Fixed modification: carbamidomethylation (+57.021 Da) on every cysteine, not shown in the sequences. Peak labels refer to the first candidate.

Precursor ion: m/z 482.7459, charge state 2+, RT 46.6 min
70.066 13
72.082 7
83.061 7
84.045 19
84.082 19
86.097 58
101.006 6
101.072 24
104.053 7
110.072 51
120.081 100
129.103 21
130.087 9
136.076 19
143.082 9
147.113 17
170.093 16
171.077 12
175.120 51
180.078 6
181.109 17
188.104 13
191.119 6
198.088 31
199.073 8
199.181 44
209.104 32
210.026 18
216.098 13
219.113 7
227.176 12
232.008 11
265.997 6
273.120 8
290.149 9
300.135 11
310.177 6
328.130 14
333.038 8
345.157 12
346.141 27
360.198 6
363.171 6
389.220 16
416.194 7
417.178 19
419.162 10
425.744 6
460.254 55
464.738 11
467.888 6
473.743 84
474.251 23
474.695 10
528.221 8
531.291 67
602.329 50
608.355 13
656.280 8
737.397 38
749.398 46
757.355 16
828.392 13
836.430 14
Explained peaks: {"175.120": "y(1)", "290.149": "y(2)", "389.220": "y(3)", "460.254": "y(4)", "531.291": "y(5)", "602.329": "y(6)", "749.398": "y(7)", "836.430": "y(8)", "216.098": "b(2)", "363.171": "b(3)", "273.120": "y(2)-NH3", "198.088": "b(2)-H2O", "199.073": "b(2)-NH3", "345.157": "b(3)-H2O", "346.141": "b(3)-NH3", "416.194": "b(4)-H2O", "417.178": "b(4)-NH3", "101.072": "a(1)", "188.104": "a(2)", "473.743": "precursor-H2O^2", "143.082": "internal-AA", "191.119": "internal-FA-CO", "219.113": "internal-FA", "72.082": "imm. V", "84.045": "imm. Q-NH3", "120.081": "imm. F"}
Proposed peptide: QSFAAAVDR
ID confidence: secure
Modifications: none
Calculated monoisotopic mass: 963.4774 Da
Precursor mass error: -0.2 ppm
Measured neutral mass: 963.477 Da
Order not shown by the fragments: none
Probably mixed in: HAFGDQYK (2+), giving y(1) 147.113, b(2) 209.104, y(2) 310.177, b(5) 528.221, b(6) 656.280, y(6) 757.355, y(7) 828.392

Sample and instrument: The proteins underwent trypsin digestion. Mass spectrometer: Q Exactive.